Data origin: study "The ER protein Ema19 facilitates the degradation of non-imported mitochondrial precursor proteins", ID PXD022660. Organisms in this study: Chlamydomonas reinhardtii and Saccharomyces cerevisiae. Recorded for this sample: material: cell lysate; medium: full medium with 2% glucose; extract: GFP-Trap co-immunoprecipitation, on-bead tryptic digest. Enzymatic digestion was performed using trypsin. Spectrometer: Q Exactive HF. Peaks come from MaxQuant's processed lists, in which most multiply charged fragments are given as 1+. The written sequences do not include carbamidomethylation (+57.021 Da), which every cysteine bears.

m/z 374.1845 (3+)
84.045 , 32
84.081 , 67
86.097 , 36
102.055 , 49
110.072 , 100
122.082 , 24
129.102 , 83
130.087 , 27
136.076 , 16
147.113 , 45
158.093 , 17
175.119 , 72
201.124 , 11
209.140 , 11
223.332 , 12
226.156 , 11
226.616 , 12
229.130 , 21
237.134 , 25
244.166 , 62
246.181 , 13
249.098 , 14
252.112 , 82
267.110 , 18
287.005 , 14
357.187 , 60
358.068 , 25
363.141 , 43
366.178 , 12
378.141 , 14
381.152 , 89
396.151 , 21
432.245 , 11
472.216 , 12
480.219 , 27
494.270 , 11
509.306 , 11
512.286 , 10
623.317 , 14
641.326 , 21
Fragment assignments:
147.113 → y1
246.181 → y2
512.286 → y4
641.326 → y5
252.112 → b2
381.152 → b3
480.219 → b4
129.102 → y1-18
130.087 → y1-17
494.270 → y4-18
623.317 → y5-18
363.141 → b3-18
366.178 → internal EHV
378.141 → internal EEH-18
396.151 → internal EEH
84.045 → Imm-E-18
84.081 → Imm-K-17
102.055 → Imm-E
110.072 → Imm-H
Best hit: HNEVEEHVK [secure, 99%]
PTMs: none
Molecular formula: C47H73N15O17
Calculated monoisotopic mass: 1119.5309 Da
Mass error: +0.7 ppm
Matched intensity: 61%
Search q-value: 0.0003
Source protein: Myosin tail region-interacting protein MTI1 (BBC1, P47068)